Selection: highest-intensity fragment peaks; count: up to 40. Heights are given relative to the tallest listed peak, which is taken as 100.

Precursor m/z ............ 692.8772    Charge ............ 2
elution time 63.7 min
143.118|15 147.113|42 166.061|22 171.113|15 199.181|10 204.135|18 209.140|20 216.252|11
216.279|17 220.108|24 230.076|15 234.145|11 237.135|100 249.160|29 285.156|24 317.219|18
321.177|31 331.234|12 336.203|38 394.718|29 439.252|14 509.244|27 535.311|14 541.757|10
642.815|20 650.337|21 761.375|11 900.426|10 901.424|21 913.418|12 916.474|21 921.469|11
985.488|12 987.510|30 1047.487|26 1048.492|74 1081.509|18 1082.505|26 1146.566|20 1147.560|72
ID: GLNLADQEGAVLGK
Reliability: secure
Molecular formula: C59H101N17O21; Theoretical neutral mass: 1383.7358 Da; Mass error: +2.9 ppm; Share of listed intensity explained: 19%; Bond coverage: 7 of 13; Source protein: SURP and G-patch domain containing 2 (SUGP2, A0AAA9T8H1); Residues: 236-249; Protein's organism: Bos taurus; Neutral mass: 1383.740 Da; Order taken from the database: G1-L2, D6-V11
Explained peaks: 147.113 (y1) | 204.135 (y2) | 317.219 (y3) | 916.474 (y9) | 987.510 (y10) | 171.113 (b2) | 285.156 (b3) | 143.118 (a2)

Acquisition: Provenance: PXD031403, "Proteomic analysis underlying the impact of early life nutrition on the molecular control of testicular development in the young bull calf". The sample derives from Bos taurus. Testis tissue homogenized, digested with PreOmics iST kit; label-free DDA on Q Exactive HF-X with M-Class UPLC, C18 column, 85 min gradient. The sample: material: testes parenchyma. Digest: trypsin. Fragmentation: HCD.